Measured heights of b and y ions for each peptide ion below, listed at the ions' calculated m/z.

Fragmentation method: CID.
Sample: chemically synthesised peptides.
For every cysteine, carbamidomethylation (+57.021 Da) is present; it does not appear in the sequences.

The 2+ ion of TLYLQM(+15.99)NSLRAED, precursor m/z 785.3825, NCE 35
    718.864/100% = b12++
    654.342/32% = b11++
    618.824/28% = b10++
    619.345/28% = b5
    678.317/28% = y11++
    490.226/18% = y4
    1236.641/16% = b10
    1080.539/12% = b9
    1079.479/11% = y9
    951.420/11% = y8
    1192.563/9% = y10
    603.310/8% = y5
    1307.678/7% = b11
    378.202/7% = b3
    804.385/7% = y7
    491.286/5% = b4
    690.342/5% = y6
    1355.626/5% = y11
    334.124/4% = y3
    967.455/3% = b8
    766.380/3% = b6
    596.785/3% = y10++
    880.423/2% = b7
    540.243/2% = y9++
    734.859/1% = y12++
    263.087/1% = y2
    476.214/1% = y8++
    1436.720/1% = b12
    402.696/1% = y7++
    1468.710/1% = y12

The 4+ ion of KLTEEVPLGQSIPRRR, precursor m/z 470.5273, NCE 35
    393.907/100% = y10+++
    590.357/62% = y10++
    700.388/21% = b6
    591.822/16% = b11++
    601.319/15% = b5
    485.289/11% = y8++
    541.831/5% = y9++
    584.336/4% = y15+++
    584.374/4% = y4
    399.224/3% = b7++
    456.778/2% = y7++
    350.697/2% = b6++
    426.930/1% = y11+++
    455.766/1% = b8++
    546.641/1% = y14+++
    323.862/1% = y8+++
    484.277/1% = b9++
    301.163/1% = b5++
    175.119/1% = y1
    639.891/1% = y11++
    487.321/1% = y3
    704.413/1% = y12++
    292.691/1% = y4++
    242.186/1% = b2
    343.234/1% = b3
    910.524/1% = b8
    648.364/1% = b12++
    516.963/1% = b14+++
    361.556/1% = y9+++
    349.233/1% = y5++
    548.306/1% = b10++
    797.440/1% = b7
    472.277/1% = b4
    304.854/1% = y7+++
    262.168/1% = y6+++
    244.164/1% = y3++
    331.220/1% = y2
    697.458/1% = y5
    195.463/1% = y4+++
    784.490/1% = y6
    166.114/1% = y2++
    819.458/1% = y14++
    233.158/1% = y5+++
    912.549/1% = y7
    967.546/1% = b9
    969.570/1% = y8
    236.642/1% = b4++
    172.121/1% = b3++
    469.944/1% = y12+++

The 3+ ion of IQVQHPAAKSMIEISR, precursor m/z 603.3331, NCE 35
    783.925/100% = y14++
    734.390/17% = y13++
    670.361/11% = y12++
    242.150/11% = b2
    835.434/11% = y7
    617.362/9% = y5
    847.954/9% = y15++
    504.278/8% = y4
    487.283/8% = b9++
    596.319/7% = b11++
    652.861/5% = b12++
    469.277/5% = b4
    748.402/4% = y6
    774.426/4% = b7
    845.463/4% = b8
    482.268/3% = y8++
    341.218/3% = b3
    517.787/3% = y9++
    375.235/3% = y3
    817.440/3% = b15++
    717.382/3% = b13++
    963.529/2% = y8
    973.558/1% = b9
    1202.656/1% = y11
    703.389/1% = b6
    175.119/1% = y1
    1060.590/1% = b10
    418.221/1% = y7++
    1105.603/1% = y10
    423.235/1% = b8++
    606.336/1% = b5
    1034.566/1% = y9
    352.198/1% = b6++
    262.151/1% = y2
    309.184/1% = y5++
    188.121/1% = y3++
    1339.715/1% = y12

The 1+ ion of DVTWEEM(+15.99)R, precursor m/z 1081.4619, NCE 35
    966.435/100% = y7
    760.315/9% = b6
    451.197/7% = y3
    867.367/5% = y6
    322.154/5% = y2
    631.272/3% = b5
    766.319/2% = y5
    907.350/1% = b7
    502.230/1% = b4
    580.240/1% = y4
    316.150/1% = b3

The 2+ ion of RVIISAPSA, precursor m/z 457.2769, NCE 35
    640.414/100% = b6
    274.140/70% = y3
    412.753/21% = b8++
    482.345/16% = b4
    369.237/15% = b7++
    369.261/15% = b3
    256.177/14% = b2
    569.377/9% = b5
    432.209/8% = y5
    345.177/7% = y4
    545.293/3% = y6
    824.499/2% = b8
    177.087/1% = y2
    320.711/1% = b6++
    658.377/1% = y7
    737.467/1% = b7
    285.192/1% = b5++
    757.445/1% = y8

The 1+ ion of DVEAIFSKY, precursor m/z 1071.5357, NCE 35
    415.182/100% = b4
    544.277/95% = y4
    762.367/93% = b7
    528.266/90% = b5
    675.335/78% = b6
    728.398/48% = y6
    657.361/43% = y5
    956.509/40% = y8
    397.208/23% = y3
    857.440/22% = y7
    890.462/21% = b8
    344.145/20% = b3
    310.176/7% = y2

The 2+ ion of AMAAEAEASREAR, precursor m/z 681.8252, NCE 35
    1117.494/100% = b11
    246.156/49% = y2
    445.228/41% = y8++
    1188.531/21% = b12
    1089.528/17% = y10
    345.159/15% = b4
    345.188/15% = y6++
    274.122/10% = b3
    988.452/9% = b10
    689.369/9% = y6
    545.239/8% = b6
    545.268/8% = y10++
    580.786/7% = y11++
    646.307/5% = y12++
    1160.565/5% = y11
    889.449/4% = y8
    674.281/4% = b7
    375.199/4% = y3
    818.411/3% = y7
    618.332/3% = y5
    474.202/3% = b5
    559.251/3% = b11++
    745.319/3% = b8
    1018.491/2% = y9
    509.749/2% = y9++
    203.085/2% = b2
    594.769/2% = b12++
    409.709/1% = y7++
    832.351/1% = b9
    494.729/1% = b10++
    531.300/1% = y4

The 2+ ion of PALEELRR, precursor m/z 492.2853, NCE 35
    809.452/100% = b7
    444.304/62% = y3
    175.119/62% = y1
    408.240/50% = y6++
    573.347/39% = y4
    411.224/37% = b4
    169.097/34% = b2
    443.759/27% = y7++
    282.181/25% = b3
    540.266/21% = b5
    702.389/16% = y5
    815.473/11% = y6
    287.177/8% = y4++
    653.350/8% = b6
    405.229/8% = b7++
    886.510/7% = y7
    351.698/6% = y5++
    331.220/5% = y2

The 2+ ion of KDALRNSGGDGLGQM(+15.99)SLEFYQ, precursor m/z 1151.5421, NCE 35
    1014.496/100% = b10
    1078.507/69% = b20++
    1288.588/41% = y11
    996.976/40% = b19++
    923.442/26% = b18++
    1184.602/19% = b12
    1369.682/10% = b14
    1118.482/9% = y9
    858.920/7% = b17++
    1716.833/7% = b17
    1087.495/7% = y20++
    1241.623/7% = b13
    1516.717/6% = b15
    1029.981/6% = y19++
    1517.658/6% = y14
    899.469/5% = b9
    1061.461/5% = y8
    1071.518/4% = b11
    698.394/4% = b6
    1845.876/4% = b18
    785.426/4% = b7
    786.367/4% = y6
    933.402/3% = y7
    842.448/3% = b8
    584.352/3% = b5
    699.335/2% = y5
    1604.690/2% = y15
    1718.733/2% = y16
    457.208/2% = y3
    586.251/2% = y4
    1603.749/2% = b16
    685.345/2% = b14++
    994.463/2% = y18++
    1874.834/2% = y17
    1460.636/2% = y13
    1231.566/1% = y10
    937.921/1% = y17++
    758.862/1% = b15++
    1403.615/1% = y12
    802.378/1% = b16++
    507.752/1% = b10++
    428.250/1% = b4
    1987.918/1% = y18
    1992.944/1% = b19
    621.315/1% = b13++
    536.263/1% = b11++

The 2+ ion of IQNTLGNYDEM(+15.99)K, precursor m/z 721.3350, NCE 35
    872.345/100% = y7
    1200.520/50% = y10
    985.430/30% = y8
    570.325/20% = b5
    457.241/18% = b4
    538.218/18% = y4
    1086.477/15% = y9
    664.793/15% = y11++
    242.150/13% = b2
    815.324/12% = y6
    701.281/12% = y5
    1019.479/7% = b9
    423.191/6% = y3
    356.193/4% = b3
    1148.522/4% = b10
    1295.557/4% = b11
    904.452/4% = b8
    294.148/3% = y2
    627.346/3% = b6
    600.764/3% = y10++
    741.389/2% = b7
    543.742/1% = y9++
    408.166/1% = y6++
    493.218/1% = y8++

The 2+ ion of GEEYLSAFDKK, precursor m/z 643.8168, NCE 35
    695.372/100% = y6
    808.456/62% = y7
    550.785/54% = y9++
    971.520/39% = y8
    275.208/31% = y2
    608.340/25% = y5
    1012.426/22% = b9
    316.114/16% = b3
    1100.562/15% = y9
    537.303/15% = y4
    592.261/15% = b5
    479.177/13% = b4
    486.263/13% = y8++
    750.330/9% = b7
    897.399/8% = b8
    187.071/7% = b2
    390.235/7% = y3
    615.306/7% = y10++
    679.293/7% = b6
    1140.521/5% = b10
    570.764/1% = b10++
    348.190/1% = y6++

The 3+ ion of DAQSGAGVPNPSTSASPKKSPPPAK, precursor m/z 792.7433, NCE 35
    845.960/100% = y17++
    924.005/45% = y19++
    1031.514/21% = b22++
    1031.550/21% = y22++
    988.034/18% = y21++
    686.310/14% = b8
    959.523/12% = y20++
    895.494/8% = y18++
    530.221/4% = b6
    783.363/3% = b9
    740.412/3% = y15++
    587.242/2% = b7
    402.162/1% = b4
    315.130/1% = b3
    315.203/1% = y3
    1115.559/1% = b24++
    459.183/1% = b5
    1095.579/1% = y23++
    509.308/1% = y5
    949.583/1% = y9
    691.886/1% = y14++
    897.406/1% = b10
    596.340/1% = y6
    1107.652/1% = y11
    648.370/1% = y13++
    554.330/1% = y11++
    412.255/1% = y4
    1081.491/1% = b12
    994.459/1% = b11
    255.158/1% = y5++
    852.530/1% = y8
    1182.539/1% = b13
    1194.684/1% = y12
    826.897/1% = b18++
    475.295/1% = y9++
    1036.615/1% = y10
    1269.571/1% = b14
    1340.608/1% = b15
    1479.817/1% = y15
    1295.732/1% = y13
    1427.640/1% = b16